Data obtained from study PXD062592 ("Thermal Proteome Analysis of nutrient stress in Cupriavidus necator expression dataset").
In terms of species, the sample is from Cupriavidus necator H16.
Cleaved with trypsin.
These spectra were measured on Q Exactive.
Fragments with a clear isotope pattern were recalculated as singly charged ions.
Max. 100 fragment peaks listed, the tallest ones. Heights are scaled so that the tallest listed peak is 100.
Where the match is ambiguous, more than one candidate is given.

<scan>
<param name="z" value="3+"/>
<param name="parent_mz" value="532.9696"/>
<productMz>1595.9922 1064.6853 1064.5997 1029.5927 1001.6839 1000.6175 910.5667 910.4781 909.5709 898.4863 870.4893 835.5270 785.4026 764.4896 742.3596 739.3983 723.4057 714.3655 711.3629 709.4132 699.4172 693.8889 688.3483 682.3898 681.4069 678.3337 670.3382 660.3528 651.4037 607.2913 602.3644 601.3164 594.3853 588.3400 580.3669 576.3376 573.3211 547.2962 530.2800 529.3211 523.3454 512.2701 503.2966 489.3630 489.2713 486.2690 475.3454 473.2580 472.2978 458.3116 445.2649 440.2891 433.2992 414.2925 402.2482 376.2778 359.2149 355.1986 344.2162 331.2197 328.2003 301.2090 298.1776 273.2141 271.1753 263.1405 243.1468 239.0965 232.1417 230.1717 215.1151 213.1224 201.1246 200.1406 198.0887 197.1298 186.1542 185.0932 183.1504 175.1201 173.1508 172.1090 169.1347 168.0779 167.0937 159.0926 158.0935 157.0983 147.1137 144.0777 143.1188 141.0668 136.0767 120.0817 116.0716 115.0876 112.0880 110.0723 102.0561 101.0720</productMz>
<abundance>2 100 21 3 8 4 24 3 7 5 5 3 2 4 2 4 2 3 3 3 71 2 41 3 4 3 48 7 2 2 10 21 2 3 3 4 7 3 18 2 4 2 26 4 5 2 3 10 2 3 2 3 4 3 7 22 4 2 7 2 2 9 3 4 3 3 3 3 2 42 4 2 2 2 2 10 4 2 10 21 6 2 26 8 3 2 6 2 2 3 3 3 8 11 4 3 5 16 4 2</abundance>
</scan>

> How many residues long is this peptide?
It contains 14 residues.

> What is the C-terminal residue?
It is arginine (R).

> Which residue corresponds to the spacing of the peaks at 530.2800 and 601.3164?
The difference is 71.0364, which corresponds to alanine (A), residue mass 71.0371.

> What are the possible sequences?
[TMT6plex]-NEGASPIPVTGLGR [high]

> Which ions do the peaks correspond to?
* 102.0561 = imm(E)
* 112.0880 = imm(R-NH3)
* 158.0935 = y1-NH3
* 175.1201 = y1
* 215.1151 = y2-NH3
* 230.1717 = cleaved tag
* 232.1417 = y2
* 243.1468 = y5-H2O²⁺
* 298.1776 = internal SPI
* 328.2003 = y3-NH3
* 344.2162 = b1
* 355.1986 = internal PVTG
* 402.2482 = y4
* 445.2649 = a2
* 473.2580 = b2
* 486.2690 = y5-NH3
* 503.2966 = y5
* 512.2701 = b3-H2O
* 530.2800 = b3
* 573.3211 = a4
* 601.3164 = b4
* 602.3644 = y6
* 660.3528 = a5
* 670.3382 = b5-H2O
* 681.4069 = y7-H2O
* 682.3898 = y7-NH3
* 688.3483 = b5
* 699.4172 = y7
* 785.4026 = b6
* 870.4893 = a7
* 898.4863 = b7